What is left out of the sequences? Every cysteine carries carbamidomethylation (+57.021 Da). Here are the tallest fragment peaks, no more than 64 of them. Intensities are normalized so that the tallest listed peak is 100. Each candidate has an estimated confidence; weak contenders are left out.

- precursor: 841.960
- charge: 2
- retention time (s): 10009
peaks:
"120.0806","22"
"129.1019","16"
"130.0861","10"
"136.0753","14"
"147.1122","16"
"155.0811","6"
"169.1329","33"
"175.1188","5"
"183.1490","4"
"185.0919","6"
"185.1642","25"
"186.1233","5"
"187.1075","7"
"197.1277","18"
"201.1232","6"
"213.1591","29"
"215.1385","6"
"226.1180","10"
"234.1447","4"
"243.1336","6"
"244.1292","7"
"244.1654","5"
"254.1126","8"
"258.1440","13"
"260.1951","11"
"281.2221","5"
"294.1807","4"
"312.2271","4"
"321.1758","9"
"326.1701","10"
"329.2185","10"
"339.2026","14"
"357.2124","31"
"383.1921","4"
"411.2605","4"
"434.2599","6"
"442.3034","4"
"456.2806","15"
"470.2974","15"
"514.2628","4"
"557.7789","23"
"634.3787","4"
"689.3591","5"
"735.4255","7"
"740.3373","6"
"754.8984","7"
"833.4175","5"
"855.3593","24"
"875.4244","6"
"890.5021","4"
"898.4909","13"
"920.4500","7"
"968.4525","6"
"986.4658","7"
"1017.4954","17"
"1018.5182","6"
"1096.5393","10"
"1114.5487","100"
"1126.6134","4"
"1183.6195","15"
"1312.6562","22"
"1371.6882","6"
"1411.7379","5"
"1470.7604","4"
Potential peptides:
1. VIVSGLPPSGSWQDLK: 99%
Formula: C77H123N19O23; Monoisotopic mass: 1681.9039 Da; Matched intensity: 50%
Assignments:
| m/z | ion |
|---|---|
| 147.1122 | y1 |
| 260.1951 | y2 |
| 689.3591 | y5 |
| 833.4175 | y7 |
| 920.4500 | y8 |
| 1017.4954 | y9 |
| 1114.5487 | y10 |
| 557.7789 | y10²⁺ |
| 1371.6882 | y13 |
| 1470.7604 | y14 |
| 213.1591 | b2 |
| 312.2271 | b3 |
| 456.2806 | b5 |
| 129.1019 | y1-H2O |
| 130.0861 | y1-NH3 |
| 357.2124 | y3-H2O |
| 1096.5393 | y10-H2O |
| 185.1642 | a2 |
| 185.0919 | int(PS) |
| 187.1075 | int(VS) |
| 226.1180 | int(VSG-H2O) |
| 244.1292 | int(VSG) |
| 258.1440 | int(SGL) |
Probably mixed in: SSPVEGDLYTSLLSSK/2 at m/z 841.93, with y2 234.1447, y3 321.1758, y4 434.2599, y6 634.3787, y7 735.4255, y8 898.4909, y11 1183.6195, y12 1312.6562

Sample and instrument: The sample was prepared from Danio rerio. The sample: material: whole brain homogenate. The peptides come from proteins digested with trypsin. Instrument = Q Exactive.